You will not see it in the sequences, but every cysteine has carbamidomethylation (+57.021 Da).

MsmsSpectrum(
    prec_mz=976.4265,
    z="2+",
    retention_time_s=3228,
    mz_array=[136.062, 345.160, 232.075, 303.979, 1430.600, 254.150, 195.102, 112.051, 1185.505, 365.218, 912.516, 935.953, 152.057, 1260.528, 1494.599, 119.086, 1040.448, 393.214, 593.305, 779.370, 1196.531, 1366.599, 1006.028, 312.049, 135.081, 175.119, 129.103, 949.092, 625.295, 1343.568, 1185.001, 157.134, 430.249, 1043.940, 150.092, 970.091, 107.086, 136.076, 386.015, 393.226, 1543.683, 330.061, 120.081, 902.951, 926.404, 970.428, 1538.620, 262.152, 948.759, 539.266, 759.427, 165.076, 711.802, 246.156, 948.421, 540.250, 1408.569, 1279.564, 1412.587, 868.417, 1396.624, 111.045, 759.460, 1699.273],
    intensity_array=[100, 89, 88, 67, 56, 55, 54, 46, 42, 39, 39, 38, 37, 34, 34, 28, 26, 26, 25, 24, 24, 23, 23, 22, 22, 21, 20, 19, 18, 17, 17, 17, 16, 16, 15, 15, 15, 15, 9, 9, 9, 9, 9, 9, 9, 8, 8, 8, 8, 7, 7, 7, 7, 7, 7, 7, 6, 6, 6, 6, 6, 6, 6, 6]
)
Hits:
1. ACLISM[Oxidation]GYNM[Oxidation]GEAEFAR - 99%
Formula: C81H126N22O28S3 | Precursor mass error: +5.7 ppm | Matched intensity: 37% | Organism: Mus musculus | Precursor neutral mass: 1950.838 Da
Peaks accounted for: imm. F = 120.081 | imm. Y = 136.076 | y1 = 175.119 | b2 = 232.075 | y2 = 246.156 | b3 = 345.160 | y3 = 393.226 | y5 = 593.305 | y7 = 779.370 | y8 = 926.404 | y9 = 1040.448 | y10-H2O = 1185.505 | y11-CH4SO = 1196.531 | y11 = 1260.528 | y12-CH4SO = 1343.568 | y13-CH4SO = 1430.600 | y13 = 1494.599 | y14-CH4SO = 1543.683

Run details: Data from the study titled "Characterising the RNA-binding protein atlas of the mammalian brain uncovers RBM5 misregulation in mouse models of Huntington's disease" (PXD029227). Material from Mus musculus was analysed. Conditions of this sample: material: brain hemisphere dissociated cells; genotype: wild type (R6/2 littermate); treatment: UV cross-linked (254 nm); extract: oligo(dT) pull-down of RNA-bound peptides; method: Q Exactive HF, C18 nanoLC, DDA. Proteolytic enzyme: trypsin. Fragmentation used: HCD.